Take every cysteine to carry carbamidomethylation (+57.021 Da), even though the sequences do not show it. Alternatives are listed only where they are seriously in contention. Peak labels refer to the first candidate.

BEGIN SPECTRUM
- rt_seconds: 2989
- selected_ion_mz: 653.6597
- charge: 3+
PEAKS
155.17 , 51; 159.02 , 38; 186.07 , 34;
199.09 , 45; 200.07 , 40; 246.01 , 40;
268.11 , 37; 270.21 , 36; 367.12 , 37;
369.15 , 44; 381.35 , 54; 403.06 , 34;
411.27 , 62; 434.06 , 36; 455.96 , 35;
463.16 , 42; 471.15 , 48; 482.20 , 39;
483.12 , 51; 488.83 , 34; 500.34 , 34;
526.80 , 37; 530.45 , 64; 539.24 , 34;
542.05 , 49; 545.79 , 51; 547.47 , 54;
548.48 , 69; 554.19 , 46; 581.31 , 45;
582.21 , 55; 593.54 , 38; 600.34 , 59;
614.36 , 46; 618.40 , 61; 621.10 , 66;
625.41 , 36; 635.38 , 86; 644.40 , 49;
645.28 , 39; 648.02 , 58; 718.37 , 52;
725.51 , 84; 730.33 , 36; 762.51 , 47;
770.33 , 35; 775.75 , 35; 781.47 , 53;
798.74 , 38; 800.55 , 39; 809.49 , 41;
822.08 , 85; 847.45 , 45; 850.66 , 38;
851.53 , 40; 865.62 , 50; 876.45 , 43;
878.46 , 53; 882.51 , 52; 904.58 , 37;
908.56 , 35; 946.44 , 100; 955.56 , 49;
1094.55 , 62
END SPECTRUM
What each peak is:
155.17: y1
268.11: y2
381.35: y3
625.41: y5
882.51: y8
1094.55: y10
582.21: b5
718.37: b6
539.24: b9 2+
725.51: b13 2+
648.02: parent-H2O 3+
Plausible peptides: {"DSLHEK(+8)FPDAGEDELLK(+8)": 0.99}
Modifications: a heavy SILAC label on K6 and a heavy SILAC label on K17; Elemental formula: C73[13C]12H131N17[15N]4O31; Calculated mass: 1957.9604 Da; Precursor error: -1.6 ppm; Matched intensity: 19%; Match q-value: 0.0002; Source protein: Ras GTPase-activating-like protein IQGAP1 (IQGAP1, P46940); Position in protein: 1169-1185; Species: Homo sapiens; Precursor neutral mass: 1957.957 Da; Order taken from the database: D1-E5, P8-D9, A10-E12

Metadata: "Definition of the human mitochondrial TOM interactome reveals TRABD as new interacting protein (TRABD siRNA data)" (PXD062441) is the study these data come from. Species sampled: Homo sapiens. The sample: strain: HEK293 Flp-In T-REx; material: whole cell lysate; medium: SILAC DMEM high glucose with 10% dialyzed FBS; time: 72 h after siRNA transfection; silac mix: TRABD siRNA versus non-targeting siRNA. Cleavage enzyme: trypsin. The spectra come from Orbitrap Ascend, and fragmentation was by HCD. Low-resolution MS/MS; allow 0.5 m/z on fragment masses.